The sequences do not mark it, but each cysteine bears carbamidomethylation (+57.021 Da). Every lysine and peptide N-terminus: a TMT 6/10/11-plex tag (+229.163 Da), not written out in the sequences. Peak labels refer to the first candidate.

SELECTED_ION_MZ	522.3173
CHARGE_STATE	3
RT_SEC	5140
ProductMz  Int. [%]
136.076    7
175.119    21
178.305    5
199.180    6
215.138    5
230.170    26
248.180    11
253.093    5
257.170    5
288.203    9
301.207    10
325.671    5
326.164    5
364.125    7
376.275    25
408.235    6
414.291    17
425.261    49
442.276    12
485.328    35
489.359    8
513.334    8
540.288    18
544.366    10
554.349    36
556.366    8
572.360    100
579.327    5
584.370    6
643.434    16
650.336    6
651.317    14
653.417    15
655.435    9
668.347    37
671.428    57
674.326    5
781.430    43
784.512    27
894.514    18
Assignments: y1 (175.12), y2 (288.20), y3 (425.26), y4 (540.29), y5 (668.35), y6 (781.43), y7 (894.51), b1 (301.21), b2 (414.29), b3 (485.33), b4 (572.36), b5 (671.43), b6 (784.51), y3-NH3 (408.24), y5-H2O (650.34), y5-NH3 (651.32), y5-H2O 2+ (325.67), y5-NH3 2+ (326.16), b4-H2O (554.35), b5-H2O (653.42), a4 (544.37), a5 (643.43), int. DH (253.09), intact tag (230.17)
Possible sequences:
1. ALASVLLQDHIR | 99%
Modified residues: only the fixed ones
Precursor error: +0.1 ppm
Cleavages seen: 11 of 11
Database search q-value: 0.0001
Source protein: Atlastin-3 (Atl3, Q91YH5)
Residues: 45-56
Taxon: Mus musculus
Precursor neutral mass: 1563.930 Da

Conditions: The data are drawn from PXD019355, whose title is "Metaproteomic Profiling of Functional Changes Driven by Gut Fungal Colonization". The sample material stems from Mus musculus. Proteolysis: trypsin. Measured on Orbitrap Fusion Lumos (HCD).